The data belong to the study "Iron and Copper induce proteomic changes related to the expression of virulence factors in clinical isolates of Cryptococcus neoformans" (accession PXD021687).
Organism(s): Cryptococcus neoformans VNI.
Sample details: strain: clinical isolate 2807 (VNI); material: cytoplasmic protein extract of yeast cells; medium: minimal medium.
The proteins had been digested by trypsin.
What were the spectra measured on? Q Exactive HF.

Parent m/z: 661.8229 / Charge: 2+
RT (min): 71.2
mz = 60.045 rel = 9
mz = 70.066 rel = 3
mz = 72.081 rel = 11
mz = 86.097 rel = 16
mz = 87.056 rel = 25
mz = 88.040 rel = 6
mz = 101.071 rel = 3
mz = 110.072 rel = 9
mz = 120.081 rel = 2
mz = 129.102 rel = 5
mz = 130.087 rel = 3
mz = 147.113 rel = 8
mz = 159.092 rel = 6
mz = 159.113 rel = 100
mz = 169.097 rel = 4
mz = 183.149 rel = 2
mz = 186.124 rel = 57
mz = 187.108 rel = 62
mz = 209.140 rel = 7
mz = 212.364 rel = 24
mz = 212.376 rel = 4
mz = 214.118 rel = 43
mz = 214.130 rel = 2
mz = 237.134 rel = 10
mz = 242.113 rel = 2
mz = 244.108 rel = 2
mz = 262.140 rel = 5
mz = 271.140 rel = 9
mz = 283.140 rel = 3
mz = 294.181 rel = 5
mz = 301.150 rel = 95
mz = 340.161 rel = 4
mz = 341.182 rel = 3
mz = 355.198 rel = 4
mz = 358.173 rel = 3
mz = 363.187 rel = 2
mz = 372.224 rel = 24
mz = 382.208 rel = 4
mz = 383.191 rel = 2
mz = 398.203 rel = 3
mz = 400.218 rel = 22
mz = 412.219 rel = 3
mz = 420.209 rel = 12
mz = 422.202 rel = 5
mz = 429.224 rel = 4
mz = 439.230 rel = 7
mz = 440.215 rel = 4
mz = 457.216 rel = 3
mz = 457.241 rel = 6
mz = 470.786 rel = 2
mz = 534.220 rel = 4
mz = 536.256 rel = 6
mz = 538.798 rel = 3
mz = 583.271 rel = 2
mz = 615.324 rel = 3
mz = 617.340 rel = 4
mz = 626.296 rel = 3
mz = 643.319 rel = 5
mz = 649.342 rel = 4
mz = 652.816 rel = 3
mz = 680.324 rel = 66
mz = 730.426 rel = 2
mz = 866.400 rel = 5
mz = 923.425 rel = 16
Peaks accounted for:
- 147.113: y1
- 262.140: y2
- 363.187: y3
- 420.209: y4
- 583.271: y5
- 680.324: y6
- 866.400: y7
- 923.425: y8
- 187.108: b2
- 301.150: b3
- 400.218: b4
- 457.241: b5
- 643.319: b6
- 129.102: y1-H2O
- 130.087: y1-NH3
- 169.097: b2-H2O
- 283.140: b3-H2O
- 382.208: b4-H2O
- 383.191: b4-NH3
- 439.230: b5-H2O
- 440.215: b5-NH3
- 626.296: b6-NH3
- 60.045: a1
- 159.113: a2
- 372.224: a4
- 615.324: a6
- 652.816: parent-H2O^2
- 186.124: int. VN-CO
- 214.118: int. VN
- 244.108: int. GW
- 271.140: int. NVG
- 457.216: int. NVGW
- 534.220: int. PYGTD
- 70.066: imm. P
- 72.081: imm. V
- 87.056: imm. N
- 88.040: imm. D
- 159.092: imm. W
Candidates:
* SVNVGWPYGTDK (0.99)
Formula: C60H87N15O19
Calculated monoisotopic mass: 1321.6303 Da
Bonds covered: 10 of 11
From protein: glucan 1,3-beta-glucosidase (CNAG_02225, J9VV60)
Residues: 30-41
Species: Cryptococcus neoformans
Measured neutral mass: 1321.631 Da
Residues the ladder does not order: S1-V2